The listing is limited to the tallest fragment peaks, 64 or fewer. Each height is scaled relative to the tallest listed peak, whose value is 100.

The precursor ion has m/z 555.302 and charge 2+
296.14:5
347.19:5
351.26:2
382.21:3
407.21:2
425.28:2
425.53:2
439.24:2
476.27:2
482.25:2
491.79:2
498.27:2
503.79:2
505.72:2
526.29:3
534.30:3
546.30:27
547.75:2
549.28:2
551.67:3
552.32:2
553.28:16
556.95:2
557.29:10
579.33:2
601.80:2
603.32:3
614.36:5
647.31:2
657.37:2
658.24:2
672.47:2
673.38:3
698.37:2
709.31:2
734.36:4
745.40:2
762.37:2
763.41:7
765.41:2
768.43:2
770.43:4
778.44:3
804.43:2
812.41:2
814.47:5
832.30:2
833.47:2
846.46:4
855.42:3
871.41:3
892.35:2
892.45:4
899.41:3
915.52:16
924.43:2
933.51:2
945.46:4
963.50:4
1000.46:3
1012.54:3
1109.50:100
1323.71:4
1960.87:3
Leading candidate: H(cam)TSLGPLEAK 65%; (cam)-HTSLGPLEAK 20%
The doubt is over which residue is modified.
Neutral mass: 1108.589 Da
Fragment assignments (best match): 347.19 y3 +EAK, 614.36 y6 +GPL, 814.47 y8 +SL, 915.52 y9 +T, 296.14 b2 +H(cam)T, 553.28 b5 +SLG, 763.41 b7 +PL, 382.21 b7^2, 892.45 b8 +E, 963.50 b9 +A, 482.25 b9^2, 745.40 b7-H2O, 945.46 b9-H2O, 546.30 precursor-H2O^2

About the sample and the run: Organism: Homo sapiens. The proteins were cleaved with trypsin. The experiment used maXis as its mass spectrometer.